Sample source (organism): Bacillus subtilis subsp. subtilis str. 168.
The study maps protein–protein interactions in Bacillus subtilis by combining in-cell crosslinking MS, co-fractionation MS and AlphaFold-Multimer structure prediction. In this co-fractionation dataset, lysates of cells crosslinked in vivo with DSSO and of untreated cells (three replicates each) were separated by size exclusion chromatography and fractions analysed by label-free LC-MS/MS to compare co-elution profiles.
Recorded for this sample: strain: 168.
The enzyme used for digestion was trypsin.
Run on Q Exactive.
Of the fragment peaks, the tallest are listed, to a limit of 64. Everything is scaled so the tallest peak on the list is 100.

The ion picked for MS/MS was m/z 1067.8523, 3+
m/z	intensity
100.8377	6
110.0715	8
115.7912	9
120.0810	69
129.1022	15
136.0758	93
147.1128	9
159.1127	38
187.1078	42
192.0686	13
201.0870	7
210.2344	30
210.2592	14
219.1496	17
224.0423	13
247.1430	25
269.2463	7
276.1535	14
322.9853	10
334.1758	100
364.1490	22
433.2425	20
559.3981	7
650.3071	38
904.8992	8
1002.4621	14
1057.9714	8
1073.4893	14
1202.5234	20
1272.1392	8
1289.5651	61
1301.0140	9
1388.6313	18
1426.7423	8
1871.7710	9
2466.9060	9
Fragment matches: y_1 (147.11); y_2 (276.15); y_5 (650.31); y_8 (1002.46); y_9 (1073.49); y_10 (1202.52); y_11 (1289.57); y_12 (1388.63); b_2 (187.11); b_3 (334.18); b_4 (433.24); y_1-H2O (129.10); a_2 (159.11); internal AE (201.09); internal VF-CO (219.15); internal VF (247.14); internal YAE (364.15); immonium H (110.07); immonium F (120.08); immonium Y (136.08)
Likeliest peptide: SVFVLDENGKVVYAEYVSEATNHPNYEK
Probability correct: 0.90
Other contenders: nothing close
Modified residues: none; Chemical formula: C144H213N35O48; Monoisotopic mass: 3200.5302 Da; Matched intensity: 79%; Cleavages seen: 11 of 27; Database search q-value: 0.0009; Source protein: Thiol peroxidase (tpx, P80864); Position in protein: 130-157; Taxon: Bacillus subtilis; Residues whose order the peaks leave open: S1-V2, L5-Y16, T21-H23, P24-Y26